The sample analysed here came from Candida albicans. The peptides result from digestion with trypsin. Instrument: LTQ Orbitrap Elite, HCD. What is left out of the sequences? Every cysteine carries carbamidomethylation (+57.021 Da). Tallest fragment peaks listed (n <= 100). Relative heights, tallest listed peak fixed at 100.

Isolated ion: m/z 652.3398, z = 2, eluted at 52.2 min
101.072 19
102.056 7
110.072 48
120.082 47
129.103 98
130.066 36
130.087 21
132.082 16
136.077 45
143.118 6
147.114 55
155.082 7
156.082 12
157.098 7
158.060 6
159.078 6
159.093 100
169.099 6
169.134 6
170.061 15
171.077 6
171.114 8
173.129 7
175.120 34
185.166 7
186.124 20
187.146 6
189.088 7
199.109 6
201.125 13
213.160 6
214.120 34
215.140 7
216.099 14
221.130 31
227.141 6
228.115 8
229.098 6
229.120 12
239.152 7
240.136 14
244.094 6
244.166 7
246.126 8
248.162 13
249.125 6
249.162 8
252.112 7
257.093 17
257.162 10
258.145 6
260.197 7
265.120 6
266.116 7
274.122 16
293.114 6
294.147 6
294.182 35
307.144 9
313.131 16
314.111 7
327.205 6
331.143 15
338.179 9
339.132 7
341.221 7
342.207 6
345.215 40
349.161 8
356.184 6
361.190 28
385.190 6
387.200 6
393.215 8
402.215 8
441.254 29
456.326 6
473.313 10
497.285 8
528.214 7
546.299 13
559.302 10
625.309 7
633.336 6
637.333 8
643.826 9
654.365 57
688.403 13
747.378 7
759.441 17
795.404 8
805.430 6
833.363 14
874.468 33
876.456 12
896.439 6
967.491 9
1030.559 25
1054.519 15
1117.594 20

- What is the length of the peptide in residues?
  Length: 12 residues.

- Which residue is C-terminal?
  K (lysine).

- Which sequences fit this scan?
  * WSGVDASQKPTK (99%)

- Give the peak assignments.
  101.072 (Imm-Q), 129.103 (y1-H2O), 130.087 (y1-NH3), 147.114 (y1), 159.093 (Imm-W), 246.126 (a2), 248.162 (y2), 274.122 (b2), 313.131 (b3-H2O), 327.205 (y3-H2O), 331.143 (b3), 345.215 (y3), 473.313 (y4), 559.302 (y11++), 643.826 (prec-NH3++), 688.403 (y6), 759.441 (y7), 874.468 (y8), 1030.559 (y10), 1117.594 (y11)